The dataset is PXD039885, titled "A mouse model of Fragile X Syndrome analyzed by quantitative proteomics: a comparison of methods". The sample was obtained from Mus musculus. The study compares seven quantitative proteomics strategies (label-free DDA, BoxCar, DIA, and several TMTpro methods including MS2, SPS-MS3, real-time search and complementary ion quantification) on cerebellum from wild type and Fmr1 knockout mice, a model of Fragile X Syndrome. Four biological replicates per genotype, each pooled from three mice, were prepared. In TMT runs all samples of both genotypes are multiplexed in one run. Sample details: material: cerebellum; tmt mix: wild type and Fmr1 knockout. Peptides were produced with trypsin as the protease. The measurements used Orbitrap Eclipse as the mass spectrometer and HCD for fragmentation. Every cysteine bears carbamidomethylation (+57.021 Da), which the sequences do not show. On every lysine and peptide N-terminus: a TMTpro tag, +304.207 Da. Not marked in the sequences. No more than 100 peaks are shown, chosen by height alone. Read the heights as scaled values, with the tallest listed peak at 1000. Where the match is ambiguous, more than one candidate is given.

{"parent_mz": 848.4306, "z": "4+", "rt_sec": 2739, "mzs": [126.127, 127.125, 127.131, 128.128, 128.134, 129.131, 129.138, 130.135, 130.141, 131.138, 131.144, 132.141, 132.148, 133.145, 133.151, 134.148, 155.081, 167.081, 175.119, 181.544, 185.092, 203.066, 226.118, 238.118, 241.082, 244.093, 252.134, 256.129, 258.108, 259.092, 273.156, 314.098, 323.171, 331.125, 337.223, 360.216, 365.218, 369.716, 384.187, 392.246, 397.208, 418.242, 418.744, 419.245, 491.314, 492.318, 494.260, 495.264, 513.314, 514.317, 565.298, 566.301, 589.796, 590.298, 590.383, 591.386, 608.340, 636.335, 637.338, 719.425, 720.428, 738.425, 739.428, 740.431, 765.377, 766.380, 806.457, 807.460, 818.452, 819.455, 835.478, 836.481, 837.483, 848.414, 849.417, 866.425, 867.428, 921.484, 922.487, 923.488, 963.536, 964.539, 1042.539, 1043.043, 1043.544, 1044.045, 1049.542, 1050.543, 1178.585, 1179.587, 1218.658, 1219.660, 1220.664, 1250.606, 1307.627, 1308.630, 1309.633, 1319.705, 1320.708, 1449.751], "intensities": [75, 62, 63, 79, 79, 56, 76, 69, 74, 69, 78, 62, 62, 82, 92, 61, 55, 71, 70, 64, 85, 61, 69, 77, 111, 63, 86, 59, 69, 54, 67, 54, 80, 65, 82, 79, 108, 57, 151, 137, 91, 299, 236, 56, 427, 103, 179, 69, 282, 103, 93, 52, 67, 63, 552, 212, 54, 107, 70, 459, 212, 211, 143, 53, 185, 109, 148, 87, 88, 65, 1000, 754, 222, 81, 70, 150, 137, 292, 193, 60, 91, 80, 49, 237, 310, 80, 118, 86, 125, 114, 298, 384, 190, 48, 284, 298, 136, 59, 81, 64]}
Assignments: 175.119 (y1+), 513.314 (y4+), 738.425 (y6+), 369.716 (y6++), 835.478 (y7+), 418.242 (y7++), 963.536 (y8+), 1218.658 (y11+), 1319.705 (y12+), 1042.539 (y20++), 392.246 (b1+), 491.314 (b2+), 590.383 (b3+), 719.425 (b4+), 806.457 (b5+), 921.484 (b6+), 1049.542 (b7+), 1178.585 (b8+), 1307.627 (b9+), 818.452 (y7-NH3+), 155.081 (int PG), 167.081 (int PS-H2O), 185.092 (int PS), 203.066 (int SD), 226.118 (int QP), 238.118 (int PSA-H2O), 241.082 (int EE-H2O), 244.093 (int DQ), 252.134 (int PPG), 256.129 (int PSA), 258.108 (int QE), 259.092 (int EE), 323.171 (int QPP), 331.125 (int SDQ), 365.218 (int PPGL), 384.187 (int PSAQ), 397.208 (int PGLE), 494.260 (int PPGLE), 565.298 (int PPGLEA), 126.127 (reporter), 127.125 (reporter), 127.131 (reporter), 128.128 (reporter), 128.134 (reporter), 129.131 (reporter), 129.138 (reporter), 130.135 (reporter), 130.141 (reporter), 131.138 (reporter), 131.144 (reporter), 132.141 (reporter), 132.148 (reporter), 133.145 (reporter), 133.151 (reporter), 134.148 (reporter), 418.744 (y7++ iso1), 419.245 (y7++ iso2), 492.318 (b2+ iso1), 495.264 (int PPGLE iso1), 514.317 (y4+ iso1), 566.301 (int PPGLEA iso1), 591.386 (b3+ iso1), 720.428 (b4+ iso1), 739.428 (y6+ iso1), 740.431 (y6+ iso2), 807.460 (b5+ iso1), 819.455 (y7-NH3+ iso1), 836.481 (y7+ iso1), 837.483 (y7+ iso2), 922.487 (b6+ iso1), 923.488 (b6+ iso2), 964.539 (y8+ iso1), 1050.543 (b7+ iso1), 1179.587 (b8+ iso1), 1219.660 (y11+ iso1), 1220.664 (y11+ iso2), 1308.630 (b9+ iso1), 1309.633 (b9+ iso2), 1320.708 (y12+ iso1)
Sequences that fit:
1. SVVESDQEEPPGLEAAETPSAQPPQPLQR [confident, 99%]
Monoisotopic mass: 3389.6911 Da; Precursor mass error: +0.6 ppm; Backbone bonds with an ion: 16 of 28; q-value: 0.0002; Source protein: Serine/threonine-protein kinase WNK2 (Wnk2, Q3UH66); Measured neutral mass: 3389.693 Da